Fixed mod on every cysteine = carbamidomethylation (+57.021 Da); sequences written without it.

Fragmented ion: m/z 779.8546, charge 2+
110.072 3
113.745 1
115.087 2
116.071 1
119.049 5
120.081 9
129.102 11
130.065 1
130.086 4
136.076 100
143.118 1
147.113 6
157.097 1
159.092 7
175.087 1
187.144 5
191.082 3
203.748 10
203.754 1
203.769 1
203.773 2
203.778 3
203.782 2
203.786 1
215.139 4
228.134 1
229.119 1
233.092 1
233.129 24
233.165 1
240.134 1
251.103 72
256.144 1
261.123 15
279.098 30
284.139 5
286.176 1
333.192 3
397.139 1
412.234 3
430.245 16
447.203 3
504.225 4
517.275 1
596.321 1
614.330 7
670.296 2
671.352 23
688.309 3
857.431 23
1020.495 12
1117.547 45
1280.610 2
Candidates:
- DYYPYWGPSPWK (prob. 99%)
PTMs: none
Formula: C79H95N15O19
Theoretical neutral mass: 1557.6929 Da
Precursor mass error: +1.1 ppm
Explained intensity: 86%
Bonds covered: 10 of 11
Measured neutral mass: 1557.695 Da
Order not shown by the fragments: D1-Y2
Matched peaks:
110.072 3 ?
113.745 1 ?
115.087 2 ?
116.071 1 ?
119.049 5 ?
120.081 9 ?
129.102 11 y1-H2O
130.065 1 ?
130.086 4 y1-NH3
136.076 100 imm Y
143.118 1 ?
147.113 6 y1
157.097 1 ?
159.092 7 imm W
175.087 1 ?
187.144 5 ?
191.082 3 ?
203.748 10 ?
203.754 1 ?
203.769 1 ?
203.773 2 ?
203.778 3 ?
203.782 2 ?
203.786 1 ?
215.139 4 ?
228.134 1 ?
229.119 1 ?
233.092 1 ?
233.129 24 int YP-CO
233.165 1 ?
240.134 1 ?
251.103 72 a2
256.144 1 int PW-CO
261.123 15 int YP
279.098 30 b2
284.139 5 int PW
286.176 1 ?
333.192 3 y2
397.139 1 ?
412.234 3 y3-H2O
430.245 16 y3
447.203 3 int PYW
504.225 4 int PYWG
517.275 1 y4
596.321 1 y5-H2O
614.330 7 y5
670.296 2 ?
671.352 23 y6
688.309 3 int PYWGPS
857.431 23 y7
1020.495 12 y8
1117.547 45 y9
1280.610 2 y10

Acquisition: Enzymatic digestion was performed using trypsin. Source instrument: Q Exactive.